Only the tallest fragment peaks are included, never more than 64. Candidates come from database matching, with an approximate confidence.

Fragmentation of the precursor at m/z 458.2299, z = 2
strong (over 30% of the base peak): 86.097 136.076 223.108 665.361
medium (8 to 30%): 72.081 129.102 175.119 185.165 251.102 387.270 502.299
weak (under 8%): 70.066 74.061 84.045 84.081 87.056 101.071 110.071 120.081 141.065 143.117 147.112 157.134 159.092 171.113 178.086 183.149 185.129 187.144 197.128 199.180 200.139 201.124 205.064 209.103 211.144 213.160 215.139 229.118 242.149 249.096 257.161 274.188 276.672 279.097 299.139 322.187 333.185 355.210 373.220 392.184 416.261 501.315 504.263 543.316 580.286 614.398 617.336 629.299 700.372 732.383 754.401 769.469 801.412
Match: SYYDIVR
P(correct): 98%
Precursor error: -4.9 ppm
Matched intensity: 72%
Backbone bonds with an ion: 5 of 6
Precursor neutral mass: 914.445 Da
Order not fixed by the main ion series: S1-Y2
Fragment assignments: V immonium = 72.081, L/I immonium = 86.097, Y immonium = 136.076, y1+ = 175.119, int IV-CO = 185.165, int DI-CO = 201.124, int IV = 213.160, a2+ = 223.108, int DI = 229.118, b2+ = 251.102, y2-NH3+ = 257.161, y2+ = 274.188, int YD = 279.097, y5++ = 333.185, y3+ = 387.270, int YDI = 392.184, y4+ = 502.299, y5+ = 665.361

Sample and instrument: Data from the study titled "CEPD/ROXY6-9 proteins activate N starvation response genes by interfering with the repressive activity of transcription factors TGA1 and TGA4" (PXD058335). The biological material was derived from Arabidopsis thaliana. Digest: trypsin. The experiment used Q Exactive HF as its mass spectrometer. Processing: isotope clusters collapsed and converted to charge 1; other peaks left as measured.